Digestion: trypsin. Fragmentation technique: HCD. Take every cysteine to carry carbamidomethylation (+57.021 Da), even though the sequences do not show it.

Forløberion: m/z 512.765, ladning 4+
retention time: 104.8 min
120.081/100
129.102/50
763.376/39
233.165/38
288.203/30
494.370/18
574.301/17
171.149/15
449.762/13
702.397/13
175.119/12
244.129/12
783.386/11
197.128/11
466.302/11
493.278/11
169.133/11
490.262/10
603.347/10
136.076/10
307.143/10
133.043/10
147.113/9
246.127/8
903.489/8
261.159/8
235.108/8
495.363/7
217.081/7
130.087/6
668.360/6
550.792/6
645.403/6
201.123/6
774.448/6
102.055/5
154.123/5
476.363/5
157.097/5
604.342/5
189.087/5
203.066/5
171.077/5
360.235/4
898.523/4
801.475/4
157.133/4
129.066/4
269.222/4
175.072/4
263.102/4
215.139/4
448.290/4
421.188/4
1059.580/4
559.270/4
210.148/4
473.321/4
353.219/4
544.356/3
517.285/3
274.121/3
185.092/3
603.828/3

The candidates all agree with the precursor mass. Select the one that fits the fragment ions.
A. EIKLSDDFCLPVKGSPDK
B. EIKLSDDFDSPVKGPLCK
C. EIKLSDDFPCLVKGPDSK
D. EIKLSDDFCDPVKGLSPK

The answer is EIKLSDDFDSPVKGPLCK, option B. Matches (b and y ions) = 2 for A, 9 for B, 2 for C and 2 for D.

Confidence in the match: 0.99
Identified fragments:
147.11  y1+
307.14  y2+
517.29  y4+
574.30  y5+
702.40  y6+
898.52  y8+
449.76  y8++
493.28  y9++
550.79  y10++
129.10  y1-H2O+
130.09  y1-NH3+
353.22  b3-H2O+
466.30  b4-H2O+
668.36  b6-H2O+
783.39  b7-H2O+
102.06  a1+
215.14  a2+
120.08  imm F
133.04  imm C(cam)